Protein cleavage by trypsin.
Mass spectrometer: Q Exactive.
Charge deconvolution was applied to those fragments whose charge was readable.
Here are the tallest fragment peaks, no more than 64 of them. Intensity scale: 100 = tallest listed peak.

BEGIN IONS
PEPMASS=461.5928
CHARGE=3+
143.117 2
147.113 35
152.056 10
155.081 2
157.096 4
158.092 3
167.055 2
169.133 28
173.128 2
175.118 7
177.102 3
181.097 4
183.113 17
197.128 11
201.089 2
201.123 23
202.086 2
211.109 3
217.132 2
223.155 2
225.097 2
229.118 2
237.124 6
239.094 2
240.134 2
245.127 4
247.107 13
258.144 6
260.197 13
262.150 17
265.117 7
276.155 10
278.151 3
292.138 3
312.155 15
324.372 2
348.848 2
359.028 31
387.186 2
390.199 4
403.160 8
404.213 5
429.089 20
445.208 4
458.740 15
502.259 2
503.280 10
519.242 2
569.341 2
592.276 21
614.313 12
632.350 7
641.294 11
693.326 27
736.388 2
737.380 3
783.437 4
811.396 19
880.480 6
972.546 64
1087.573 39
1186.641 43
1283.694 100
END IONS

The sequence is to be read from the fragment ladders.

Precursor record: m/z 461.5928 | charge 3+ | neutral mass 1381.757 Da.

Start at 19.018 (water plus a proton) and follow the y series from the C-terminus:
y1 147.113: +128.095 = K
y2 276.155: +129.042 = E
y3 404.213: +128.058 = Q
y4 519.242: +115.029 = D
y? 972.546: +453.304 = a gap, left open
y? 1087.573: +115.027 = D
y? 1186.641: +99.068 = V
y? 1283.694: +97.053 = P
Going from the last y ion to the whole peptide (MH+): 99.07 = V

Partial sequence: VPVD<gap 453.304>DQEK.

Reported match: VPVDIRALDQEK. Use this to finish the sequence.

IRAL accounts for the 453.304 gap (calc. 453.306).
Total: 1381.757 Da calculated, 1381.757 Da from the precursor.

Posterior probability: 0.99
Ion assignments: 147.113 y1+ | 169.133 a2+ | 197.128 b2+ | 201.123 internal-DI-CO | 229.118 internal-DI | 258.144 y2-H2O+ | 276.155 y2+ | 312.155 internal-PVD | 387.186 y3-NH3+ | 404.213 y3+ | 519.242 y4+ | 614.313 y5-H2O+ | 972.546 y8+ | 1087.573 y9+ | 1186.641 y10+ | 1283.694 y11+